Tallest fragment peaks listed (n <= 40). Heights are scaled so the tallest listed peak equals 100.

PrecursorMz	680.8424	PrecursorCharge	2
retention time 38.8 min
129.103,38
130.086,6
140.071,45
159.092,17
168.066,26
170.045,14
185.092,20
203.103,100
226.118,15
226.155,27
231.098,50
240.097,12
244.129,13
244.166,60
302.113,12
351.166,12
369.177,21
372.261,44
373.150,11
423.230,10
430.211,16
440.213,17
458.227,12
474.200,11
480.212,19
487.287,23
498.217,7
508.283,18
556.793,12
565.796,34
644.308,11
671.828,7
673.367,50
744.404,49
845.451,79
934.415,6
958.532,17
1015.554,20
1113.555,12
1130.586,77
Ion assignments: 203.103 -> a2; 845.451 -> y7; 1130.586 -> y10; 244.166 -> y2; 231.098 -> b2; 673.367 -> y5; 744.404 -> y6; 372.261 -> y3; 129.103 -> y1-H2O; 565.796 -> y10++; 226.155 -> y2-H2O; 487.287 -> y4; 1015.554 -> y9; 508.283 -> y9++; 958.532 -> y8; 159.092 -> imm. W; 430.211 -> int(WDK); 244.129 -> int(DK); 1113.555 -> y10-NH3; 302.113 -> int(WD); 556.793 -> y10-H2O++; 474.200 -> int(TAWD); 373.150 -> int(AWD); 423.230 -> y7++; 498.217 -> b5-H2O; 130.086 -> y1-NH3
ID: TEN[Deamidated]GLTAWDKPK
Chance of being right: 99%
Modified residues: deamidation on N3
Formula: C60H93N15O21
Monoisotopic mass: 1359.6670 Da
Explained intensity: 77%

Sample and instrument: The sample analysed here came from Homo sapiens. The spectra were recorded with HCD fragmentation.